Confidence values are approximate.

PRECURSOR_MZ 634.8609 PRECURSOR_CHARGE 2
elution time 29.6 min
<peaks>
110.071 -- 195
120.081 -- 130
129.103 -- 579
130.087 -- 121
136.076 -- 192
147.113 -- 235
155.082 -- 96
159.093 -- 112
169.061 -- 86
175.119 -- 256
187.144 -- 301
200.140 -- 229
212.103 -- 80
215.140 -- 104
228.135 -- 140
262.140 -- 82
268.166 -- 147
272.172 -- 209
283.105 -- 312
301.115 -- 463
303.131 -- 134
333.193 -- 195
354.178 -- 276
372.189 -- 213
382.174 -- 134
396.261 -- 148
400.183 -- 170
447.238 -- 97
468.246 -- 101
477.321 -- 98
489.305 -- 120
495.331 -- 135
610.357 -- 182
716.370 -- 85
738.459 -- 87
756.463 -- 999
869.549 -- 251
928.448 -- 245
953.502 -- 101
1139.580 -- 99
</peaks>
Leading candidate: EGNVLPGIKVDK
How sure: 99%
Molecular formula: C56H97N15O18 | Precursor error: -5.0 ppm | Explained intensity: 56% | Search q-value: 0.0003
Peak assignments: 129.103: y1-H2O, 130.087: y1-NH3, 147.113: y1, 169.061: b2-H2O, 262.140: y2, 268.166: int. LPG, 283.105: b3-H2O, 301.115: b3, 372.189: a4, 382.174: b4-H2O, 396.261: int. PGIK, 400.183: b4, 489.305: y4, 495.331: int. PGIKV, 610.357: int. PGIKVD, 738.459: y7-H2O, 756.463: y7, 869.549: y8

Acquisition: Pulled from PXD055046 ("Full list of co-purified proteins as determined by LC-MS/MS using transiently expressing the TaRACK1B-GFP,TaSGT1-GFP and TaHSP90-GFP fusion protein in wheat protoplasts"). The sample material stems from Triticum aestivum. The proteins had been digested by trypsin. MS2 fragmentation method: HCD.